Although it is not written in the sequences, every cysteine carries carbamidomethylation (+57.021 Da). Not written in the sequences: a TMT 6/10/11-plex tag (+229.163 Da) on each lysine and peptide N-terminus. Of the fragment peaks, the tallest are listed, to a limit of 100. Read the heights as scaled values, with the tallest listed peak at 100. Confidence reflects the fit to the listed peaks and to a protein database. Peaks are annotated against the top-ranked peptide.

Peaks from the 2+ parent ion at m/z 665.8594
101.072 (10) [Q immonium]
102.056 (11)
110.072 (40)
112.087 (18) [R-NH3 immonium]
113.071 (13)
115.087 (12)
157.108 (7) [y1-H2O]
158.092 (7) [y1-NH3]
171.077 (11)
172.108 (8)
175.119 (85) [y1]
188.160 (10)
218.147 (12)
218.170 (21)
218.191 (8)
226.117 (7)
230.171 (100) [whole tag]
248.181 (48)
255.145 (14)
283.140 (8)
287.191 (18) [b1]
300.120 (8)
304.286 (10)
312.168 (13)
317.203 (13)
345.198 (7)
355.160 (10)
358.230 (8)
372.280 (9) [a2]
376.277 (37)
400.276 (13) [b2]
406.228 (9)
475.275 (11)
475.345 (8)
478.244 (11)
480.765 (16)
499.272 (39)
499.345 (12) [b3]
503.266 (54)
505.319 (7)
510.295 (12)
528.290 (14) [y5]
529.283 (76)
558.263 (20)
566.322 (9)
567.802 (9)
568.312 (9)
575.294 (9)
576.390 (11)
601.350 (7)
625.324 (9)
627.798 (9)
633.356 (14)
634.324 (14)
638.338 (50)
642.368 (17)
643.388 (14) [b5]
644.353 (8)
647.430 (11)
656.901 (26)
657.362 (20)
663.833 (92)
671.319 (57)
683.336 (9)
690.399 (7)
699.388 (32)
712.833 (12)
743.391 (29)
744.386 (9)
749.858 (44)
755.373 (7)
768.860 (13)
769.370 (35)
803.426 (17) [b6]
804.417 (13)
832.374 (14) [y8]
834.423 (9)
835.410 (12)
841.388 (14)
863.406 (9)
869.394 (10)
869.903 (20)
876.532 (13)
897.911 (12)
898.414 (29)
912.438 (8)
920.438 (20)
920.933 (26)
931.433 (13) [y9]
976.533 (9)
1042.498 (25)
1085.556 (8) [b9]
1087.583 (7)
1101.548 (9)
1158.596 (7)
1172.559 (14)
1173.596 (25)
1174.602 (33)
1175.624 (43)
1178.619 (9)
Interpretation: GLVGSCPGQAR
Assignment confidence: probable, 90%
Chemical formula: C52[13C]4H96N17[15N]O17S; Theoretical neutral mass: 1329.7026 Da; Error: +1.2 ppm; Intensity explained: 19%; Observed mass: 1329.704 Da

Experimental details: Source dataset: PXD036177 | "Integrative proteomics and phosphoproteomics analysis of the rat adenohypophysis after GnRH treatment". Biological source: Rattus norvegicus. Sample conditions: material: adenohypophysis; multiplexed conditions: negative control and GnRH (gonadorelin) treated. Proteins were subjected to digestion with trypsin. Acquisition: HCD on Q Exactive HF.